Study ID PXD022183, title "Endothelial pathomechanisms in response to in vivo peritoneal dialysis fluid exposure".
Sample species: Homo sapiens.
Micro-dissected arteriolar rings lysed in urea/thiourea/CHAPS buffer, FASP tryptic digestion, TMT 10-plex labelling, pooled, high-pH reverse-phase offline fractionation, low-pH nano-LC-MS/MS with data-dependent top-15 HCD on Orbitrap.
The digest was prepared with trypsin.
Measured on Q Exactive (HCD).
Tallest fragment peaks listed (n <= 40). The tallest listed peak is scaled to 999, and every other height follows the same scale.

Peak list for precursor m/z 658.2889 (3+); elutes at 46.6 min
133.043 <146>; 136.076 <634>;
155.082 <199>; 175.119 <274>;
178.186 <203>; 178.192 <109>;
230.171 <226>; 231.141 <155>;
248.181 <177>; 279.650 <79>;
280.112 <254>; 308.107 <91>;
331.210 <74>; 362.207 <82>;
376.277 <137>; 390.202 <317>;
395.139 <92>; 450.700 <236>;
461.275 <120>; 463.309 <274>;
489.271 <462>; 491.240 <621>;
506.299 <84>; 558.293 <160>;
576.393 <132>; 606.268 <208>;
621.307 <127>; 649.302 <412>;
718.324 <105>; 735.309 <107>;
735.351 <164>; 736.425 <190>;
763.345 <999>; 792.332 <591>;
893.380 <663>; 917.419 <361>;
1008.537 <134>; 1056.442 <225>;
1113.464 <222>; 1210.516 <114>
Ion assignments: 175.119 -> y1 | 331.210 -> y3 | 491.240 -> y4 | 606.268 -> y5 | 735.309 -> y6 | 792.332 -> y7 | 893.380 -> y8 | 1056.442 -> y9 | 1113.464 -> y10 | 1210.516 -> y11 | 390.202 -> b1 | 489.271 -> b2 | 649.302 -> b3 | 763.345 -> b4 | 917.419 -> b6 | 362.207 -> a1 | 461.275 -> a2 | 621.307 -> a3 | 735.351 -> a4 | 155.082 -> internal PG | 133.043 -> imm. C(cam) | 136.076 -> imm. Y | 230.171 -> tag ion
Hits:
- (+229.16)-C(+57.02)VC(+57.02)NPGYTGEDC(+57.02)GVR, 0.99
Mods: a TMT 6/10/11-plex tag on the N-terminus, carbamidomethylation on C1, carbamidomethylation on C3 and carbamidomethylation on C12; Formula: C76[13C]4H126N23[15N]O28S3; Precursor mass error: +0.4 ppm; Share of listed intensity explained: 74%; Backbone bonds with an ion: 13 of 14; Protein: Tenascin-X (TNXB, P22105); Protein positions: 295-309; Residues the ladder does not order: G13-V14